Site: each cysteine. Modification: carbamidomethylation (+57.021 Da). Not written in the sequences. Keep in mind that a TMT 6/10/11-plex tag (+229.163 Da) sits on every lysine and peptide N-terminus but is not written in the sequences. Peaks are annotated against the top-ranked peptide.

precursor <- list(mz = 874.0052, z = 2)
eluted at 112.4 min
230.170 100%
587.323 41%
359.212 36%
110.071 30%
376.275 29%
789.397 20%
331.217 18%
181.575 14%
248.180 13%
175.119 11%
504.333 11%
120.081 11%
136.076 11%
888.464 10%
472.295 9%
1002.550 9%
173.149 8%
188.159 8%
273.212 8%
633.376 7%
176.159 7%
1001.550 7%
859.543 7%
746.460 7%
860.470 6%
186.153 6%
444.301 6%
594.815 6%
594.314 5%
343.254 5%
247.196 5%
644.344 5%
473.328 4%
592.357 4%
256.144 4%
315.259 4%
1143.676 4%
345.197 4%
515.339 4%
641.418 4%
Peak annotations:
ion	m/z
y(1) +K	376.275
y(2) +Q	504.333
y(3) +E	633.376
y(4) +L	746.460
y(5) +L	859.543
b(1) +E	359.212
b(2) +I	472.295
b(3) +D	587.323
b(4) +W[Oxidation]	789.397
b(5) +V	888.464
b(6) +L	1001.550
a(1)	331.217
a(2)	444.301
a(5)	860.470
cleaved tag	230.170
b(6) M+1	1002.550
Likeliest peptide: EIDW[Oxidation]VLLEQK (90%)
Chemical formula: C75[13C]8H133N15[15N]2O23 | Calculated monoisotopic mass: 1745.9969 Da | Intensity explained: 64% | Protein: Protein kinase C epsilon type (Prkce, P16054) | Location: 670-679 | Species: Mus musculus | Precursor neutral mass: 1745.996 Da | Order taken from the database: none

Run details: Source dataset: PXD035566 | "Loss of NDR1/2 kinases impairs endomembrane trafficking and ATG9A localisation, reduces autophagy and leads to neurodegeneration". Sample from Mus musculus. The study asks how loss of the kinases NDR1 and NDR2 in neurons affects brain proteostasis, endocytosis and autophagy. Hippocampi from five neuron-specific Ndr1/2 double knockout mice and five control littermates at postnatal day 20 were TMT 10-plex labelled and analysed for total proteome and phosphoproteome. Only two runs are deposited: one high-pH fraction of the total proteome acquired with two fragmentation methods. Sample conditions: strain: C57BL/6J background; material: hippocampus; time: postnatal day 20; extract: total proteome (phospho-enrichment flow-through), high-pH reversed-phase fraction; tmt mix: 5 control and 5 Ndr1/2 double knockout hippocampi; fraction: high-pH fraction 4. Cleavage enzyme: trypsin. Precursors were fragmented using HCD; instrument: Orbitrap Eclipse.